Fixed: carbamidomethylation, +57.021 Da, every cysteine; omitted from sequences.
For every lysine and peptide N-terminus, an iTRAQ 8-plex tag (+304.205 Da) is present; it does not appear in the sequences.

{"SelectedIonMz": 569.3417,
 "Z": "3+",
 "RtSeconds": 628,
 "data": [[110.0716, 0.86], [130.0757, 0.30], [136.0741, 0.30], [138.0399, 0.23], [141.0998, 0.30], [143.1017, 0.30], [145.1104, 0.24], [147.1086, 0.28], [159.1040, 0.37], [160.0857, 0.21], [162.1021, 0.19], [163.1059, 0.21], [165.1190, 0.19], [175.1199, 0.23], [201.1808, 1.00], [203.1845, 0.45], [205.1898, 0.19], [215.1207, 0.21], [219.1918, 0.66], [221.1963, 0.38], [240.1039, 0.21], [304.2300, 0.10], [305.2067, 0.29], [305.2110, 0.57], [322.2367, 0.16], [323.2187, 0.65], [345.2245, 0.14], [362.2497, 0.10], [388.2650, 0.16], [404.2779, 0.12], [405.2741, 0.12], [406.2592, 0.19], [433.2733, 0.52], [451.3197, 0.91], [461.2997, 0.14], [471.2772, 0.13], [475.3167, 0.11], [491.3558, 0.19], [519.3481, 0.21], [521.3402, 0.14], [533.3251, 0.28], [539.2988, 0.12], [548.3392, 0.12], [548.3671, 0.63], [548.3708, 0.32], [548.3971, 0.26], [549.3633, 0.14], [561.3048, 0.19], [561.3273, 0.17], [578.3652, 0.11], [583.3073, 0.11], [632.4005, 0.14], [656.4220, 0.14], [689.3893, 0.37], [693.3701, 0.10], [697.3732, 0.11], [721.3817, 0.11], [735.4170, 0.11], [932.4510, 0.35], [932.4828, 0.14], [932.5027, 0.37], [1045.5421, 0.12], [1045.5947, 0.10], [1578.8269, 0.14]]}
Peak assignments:
ion	m/z
cleaved tag	305.21
a1	405.27
b1	433.27
y1	451.32
a2	533.33
y2	548.37
b2	561.33
b3	689.39
b5	932.48
b6	1045.54
Putative peptide: QQQQDILPK (confidence 0.99)
PTMs: only the fixed ones; Precursor error: +2.9 ppm; Matched intensity: 21%; Backbone bonds with an ion: 7 of 8; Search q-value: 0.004; Organism: Arachis hypogaea; Order not shown by the fragments: Q4-D5

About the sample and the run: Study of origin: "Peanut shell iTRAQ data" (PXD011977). Sample origin: Arachis hypogaea. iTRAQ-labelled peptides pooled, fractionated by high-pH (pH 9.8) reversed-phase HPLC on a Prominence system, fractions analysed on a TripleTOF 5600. The sample: run type: fraction series; material: shell; extract: high-pH reversed-phase peptide fraction; itraq channels: mixed treatment conditions. The protease used was trypsin. The mass spectrometer was TripleTOF 5600.